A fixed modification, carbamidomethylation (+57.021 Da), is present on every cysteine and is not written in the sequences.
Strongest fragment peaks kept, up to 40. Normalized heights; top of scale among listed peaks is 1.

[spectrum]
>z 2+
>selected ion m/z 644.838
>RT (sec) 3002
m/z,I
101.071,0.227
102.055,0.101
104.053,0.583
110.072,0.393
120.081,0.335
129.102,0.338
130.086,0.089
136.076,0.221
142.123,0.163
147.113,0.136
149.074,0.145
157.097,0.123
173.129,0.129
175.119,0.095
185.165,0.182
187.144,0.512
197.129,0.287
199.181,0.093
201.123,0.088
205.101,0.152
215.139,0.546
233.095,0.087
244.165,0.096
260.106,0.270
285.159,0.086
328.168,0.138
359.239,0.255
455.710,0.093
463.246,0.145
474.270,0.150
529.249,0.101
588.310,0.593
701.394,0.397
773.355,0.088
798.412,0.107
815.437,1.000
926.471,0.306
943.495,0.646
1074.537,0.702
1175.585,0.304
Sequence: ITMQNLNDRLA (prob. 50%) or LTMQNLNDRLA (prob. 50%)
The sequence fits with Ile and with Leu.
Neutral mass: 1287.661 Da
Peak identities (best match):
  359.239 y3+
  474.270 y4+
  588.310 y5+
  701.394 y6+
  815.437 y7+
  943.495 y8+
  1074.537 y9+
  1175.585 y10+
  215.139 b2+
  798.412 y7-NH3+
  926.471 y8-NH3+
  463.246 y8-H2O++
  197.129 b2-H2O+
  328.168 b3-H2O+
  187.144 a2+
  205.101 int TM-CO
  233.095 int TM
  260.106 int MQ
  101.071 imm. Q
  104.053 imm. M

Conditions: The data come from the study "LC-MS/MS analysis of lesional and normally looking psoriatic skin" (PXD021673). Sampled organism(s): Homo sapiens. Sample details: material: healthy skin; clinical group: healthy volunteer. Proteins were digested with trypsin. Spectra were recorded on Q Exactive using HCD fragmentation.